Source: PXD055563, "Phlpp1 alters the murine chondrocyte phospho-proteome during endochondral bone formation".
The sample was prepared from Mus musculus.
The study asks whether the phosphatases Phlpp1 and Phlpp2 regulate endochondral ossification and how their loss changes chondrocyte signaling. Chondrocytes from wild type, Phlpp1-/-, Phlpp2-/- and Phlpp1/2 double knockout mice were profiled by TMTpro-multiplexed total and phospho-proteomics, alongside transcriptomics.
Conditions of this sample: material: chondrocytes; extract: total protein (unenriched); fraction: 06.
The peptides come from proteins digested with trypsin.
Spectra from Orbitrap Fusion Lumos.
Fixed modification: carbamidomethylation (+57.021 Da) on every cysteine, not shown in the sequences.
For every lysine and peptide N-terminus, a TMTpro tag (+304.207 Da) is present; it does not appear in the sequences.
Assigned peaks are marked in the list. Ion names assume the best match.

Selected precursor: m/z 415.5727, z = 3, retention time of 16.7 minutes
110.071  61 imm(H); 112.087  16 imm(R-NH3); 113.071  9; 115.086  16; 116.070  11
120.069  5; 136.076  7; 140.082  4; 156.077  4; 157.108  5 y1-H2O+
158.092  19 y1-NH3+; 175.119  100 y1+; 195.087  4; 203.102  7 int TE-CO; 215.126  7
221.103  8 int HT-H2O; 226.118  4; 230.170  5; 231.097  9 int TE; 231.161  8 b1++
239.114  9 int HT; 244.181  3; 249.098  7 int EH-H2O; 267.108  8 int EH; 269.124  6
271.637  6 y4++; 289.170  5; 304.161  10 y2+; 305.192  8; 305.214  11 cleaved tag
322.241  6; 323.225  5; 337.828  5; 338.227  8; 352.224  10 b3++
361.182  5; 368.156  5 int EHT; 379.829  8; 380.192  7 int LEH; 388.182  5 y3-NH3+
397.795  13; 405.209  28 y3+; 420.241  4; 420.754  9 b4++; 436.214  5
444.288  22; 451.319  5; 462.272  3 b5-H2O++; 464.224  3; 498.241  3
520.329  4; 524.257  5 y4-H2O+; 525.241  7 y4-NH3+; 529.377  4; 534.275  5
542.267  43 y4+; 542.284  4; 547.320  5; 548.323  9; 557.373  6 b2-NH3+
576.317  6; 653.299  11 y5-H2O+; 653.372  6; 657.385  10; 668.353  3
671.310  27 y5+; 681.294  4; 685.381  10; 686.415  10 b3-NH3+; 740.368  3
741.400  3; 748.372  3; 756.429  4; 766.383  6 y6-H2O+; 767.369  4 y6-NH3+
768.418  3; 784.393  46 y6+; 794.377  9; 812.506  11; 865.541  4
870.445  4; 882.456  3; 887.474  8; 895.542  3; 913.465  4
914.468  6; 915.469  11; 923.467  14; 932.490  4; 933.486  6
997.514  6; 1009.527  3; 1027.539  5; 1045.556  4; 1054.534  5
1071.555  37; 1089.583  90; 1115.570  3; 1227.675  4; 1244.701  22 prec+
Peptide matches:
* RLEHTER | confident
Calculated monoisotopic mass: 1243.6958 Da
Error: +0.4 ppm
Bond coverage: 6 of 6
Protein match: Ribonucleoprotein PTB-binding 1 (Raver1, Q9CW46)
Organism: Mus musculus
Neutral mass: 1243.696 Da